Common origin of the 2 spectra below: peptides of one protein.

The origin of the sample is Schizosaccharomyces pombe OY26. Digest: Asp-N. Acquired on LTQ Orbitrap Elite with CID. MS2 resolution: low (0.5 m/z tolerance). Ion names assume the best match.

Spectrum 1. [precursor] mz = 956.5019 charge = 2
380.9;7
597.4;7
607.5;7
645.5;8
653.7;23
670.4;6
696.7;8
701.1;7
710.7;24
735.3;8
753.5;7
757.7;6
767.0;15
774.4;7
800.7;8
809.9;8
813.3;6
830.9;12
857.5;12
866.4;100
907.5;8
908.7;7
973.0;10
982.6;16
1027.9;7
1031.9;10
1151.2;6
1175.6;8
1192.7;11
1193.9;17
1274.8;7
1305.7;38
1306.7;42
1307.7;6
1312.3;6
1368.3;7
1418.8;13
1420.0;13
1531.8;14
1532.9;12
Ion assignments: 607.5 y5 | 1274.8 y11 | 907.5 b7 | 1192.7 b10 | 1305.7 b11 | 653.7 b11++ | 1418.8 b12 | 1531.8 b13 | 830.9 b14++ | 866.4 b15++ | 1175.6 b10-NH3 | 1420.0 b12 iso1 | 1532.9 b13 iso1
Candidates, best first:
* DFFNNLRDGLILLQAY - 0.99

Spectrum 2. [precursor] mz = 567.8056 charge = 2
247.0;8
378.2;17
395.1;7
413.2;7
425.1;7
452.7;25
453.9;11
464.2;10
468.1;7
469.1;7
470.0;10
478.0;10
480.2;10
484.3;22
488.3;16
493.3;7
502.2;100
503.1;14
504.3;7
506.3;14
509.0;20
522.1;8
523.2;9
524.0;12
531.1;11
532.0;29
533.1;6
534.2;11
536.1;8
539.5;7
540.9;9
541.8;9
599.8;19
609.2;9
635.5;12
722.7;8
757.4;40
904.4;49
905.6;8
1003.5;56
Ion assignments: 378.2 y3 | 534.2 y5 | 413.2 b4 | 757.4 b8 | 904.4 b9 | 1003.5 b10 | 395.1 b4-H2O
Candidates, best first:
* DPSISTGVFVL - 0.99

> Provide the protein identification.
Fimbrin (fim1, O59945).

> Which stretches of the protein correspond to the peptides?
DFFNNLRDGLILLQAY (406-421), DPSISTGVFVL (536-546).

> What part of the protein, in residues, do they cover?
4% of the sequence (27 out of 614 residues).